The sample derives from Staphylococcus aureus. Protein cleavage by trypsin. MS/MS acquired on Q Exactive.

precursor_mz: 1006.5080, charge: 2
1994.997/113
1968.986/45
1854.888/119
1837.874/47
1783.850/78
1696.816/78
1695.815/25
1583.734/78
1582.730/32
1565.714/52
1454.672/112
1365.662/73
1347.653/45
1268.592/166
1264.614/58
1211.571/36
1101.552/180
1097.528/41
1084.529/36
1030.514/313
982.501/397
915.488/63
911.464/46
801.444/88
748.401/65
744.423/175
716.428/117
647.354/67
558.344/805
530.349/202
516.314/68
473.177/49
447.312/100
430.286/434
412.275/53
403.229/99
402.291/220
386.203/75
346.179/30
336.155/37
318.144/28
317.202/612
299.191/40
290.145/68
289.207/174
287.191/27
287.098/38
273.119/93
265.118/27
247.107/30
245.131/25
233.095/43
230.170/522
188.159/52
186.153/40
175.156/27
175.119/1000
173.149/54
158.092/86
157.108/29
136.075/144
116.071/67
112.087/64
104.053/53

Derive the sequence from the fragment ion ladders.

Precursor neutral mass is 2011.001 Da (m/z 1006.5080, charge state 2+).

y ladder as read from the C-terminus, with water plus a proton (19.018) as the base:
y1 175.119: +156.101 = R
y2 290.145: +115.026 = D
y3 403.229: +113.084 = L/I
y4 516.314: +113.085 = L/I
y5 647.354: +131.040 = M
y6 748.401: +101.047 = T
y7 911.464: +163.063 = Y
y8 982.501: +71.037 = A
y9 1097.528: +115.027 = D
y10 1211.571: +114.043 = N
y11 1268.592: +57.021 = G
y12 1454.672: +186.080 = W
y13 1582.730: +128.058 = Q
y14 1695.815: +113.085 = L/I
Step from the last y ion to MH+: 316.19 = S with the terminal +229.16

b ions read from the N-terminal end; the starting point is a proton (1.007):
b1 317.202: +316.195 = S with the terminal +229.16
b2 430.286: +113.084 = L/I
b3 558.344: +128.058 = Q
b4 744.423: +186.079 = W
b5 801.444: +57.021 = G
b6 915.488: +114.044 = N
b7 1030.514: +115.026 = D
b8 1101.552: +71.038 = A
b9 1264.614: +163.062 = Y
b10 1365.662: +101.048 = T

The peptide assignment is (+229.16)-SLQWGNDAYTMILDR, for which the calculated mass is 2011.004 Da. The steps do not tell L from I, so the letters chosen there are not shown by the ladders.

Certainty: secure
Annotation: y(1) at 175.119, b(3) at 558.344, b(1) at 317.202, cleaved tag at 230.170, b(2) at 430.286, y(8) at 982.501, b(7) at 1030.514, a(2) at 402.291, a(3) at 530.349, b(8) at 1101.552, b(4) at 744.423, a(1) at 289.207, y(11) at 1268.592, imm. Y at 136.075, a(4) at 716.428, y(12) at 1454.672, y(3) at 403.229, y(2)-NH3 at 273.119, b(5) at 801.444, y(1)-NH3 at 158.092, y(3)-NH3 at 386.203, b(10) at 1365.662, y(2) at 290.145, y(4) at 516.314, y(5) at 647.354, y(6) at 748.401, imm. R-NH3 at 112.087, b(6) at 915.488, b(9) at 1264.614, imm. M at 104.053, b(2)-H2O at 412.275, y(13)-NH3 at 1565.714, WGND internal at 473.177, y(7) at 911.464, b(10)-H2O at 1347.653, TM internal at 233.095, y(9) at 1097.528, GND internal at 287.098, AYT internal at 336.155, b(8)-NH3 at 1084.529, y(10) at 1211.571, y(13) at 1582.730, YT-H2O internal at 247.107, TMI internal at 346.179, y(1)-H2O at 157.108, AYT-H2O internal at 318.144, YT internal at 265.118, y(14) at 1695.815, MI internal at 245.131